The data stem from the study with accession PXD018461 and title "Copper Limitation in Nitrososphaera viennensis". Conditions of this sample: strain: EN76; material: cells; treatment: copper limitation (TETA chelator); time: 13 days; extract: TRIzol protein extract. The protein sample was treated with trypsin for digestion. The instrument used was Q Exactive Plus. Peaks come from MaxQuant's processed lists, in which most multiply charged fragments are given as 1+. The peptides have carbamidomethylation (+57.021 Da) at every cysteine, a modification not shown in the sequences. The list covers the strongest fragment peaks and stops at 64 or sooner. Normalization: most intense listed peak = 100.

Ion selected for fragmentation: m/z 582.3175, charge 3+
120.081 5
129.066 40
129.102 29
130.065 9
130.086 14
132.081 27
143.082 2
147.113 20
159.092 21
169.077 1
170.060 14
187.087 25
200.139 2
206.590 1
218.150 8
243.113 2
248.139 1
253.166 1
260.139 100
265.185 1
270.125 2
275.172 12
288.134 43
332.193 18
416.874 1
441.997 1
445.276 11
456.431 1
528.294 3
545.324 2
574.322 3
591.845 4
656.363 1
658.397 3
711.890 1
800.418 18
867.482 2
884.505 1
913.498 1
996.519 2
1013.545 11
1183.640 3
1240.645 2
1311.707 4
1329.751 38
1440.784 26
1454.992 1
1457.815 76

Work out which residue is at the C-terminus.
K, lysine.

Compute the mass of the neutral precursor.
Take the m/z, subtract 1.00728, multiply what remains by 3, and you get 1743.931 Da.

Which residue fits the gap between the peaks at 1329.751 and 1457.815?
The interval measures 128.064 and matches glutamine (Q), residue mass 128.059.

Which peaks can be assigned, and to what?
147.113 -> y1 | 218.150 -> y2 | 275.172 -> y3 | 332.193 -> y4 | 445.276 -> y5 | 574.322 -> y6 | 800.418 -> y8 | 913.498 -> y9 | 591.845 -> y11++ | 1329.751 -> y12 | 1457.815 -> y13 | 288.134 -> b2 | 129.102 -> y1-H2O | 130.086 -> y1-NH3 | 200.139 -> y2-H2O | 1440.784 -> y13-NH3 | 270.125 -> b2-H2O | 260.139 -> a2 | 129.066 -> internal GA | 120.081 -> imm F | 159.092 -> imm W

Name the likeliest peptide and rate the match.
TWQFIRLPEELGGAK (prob. 98%)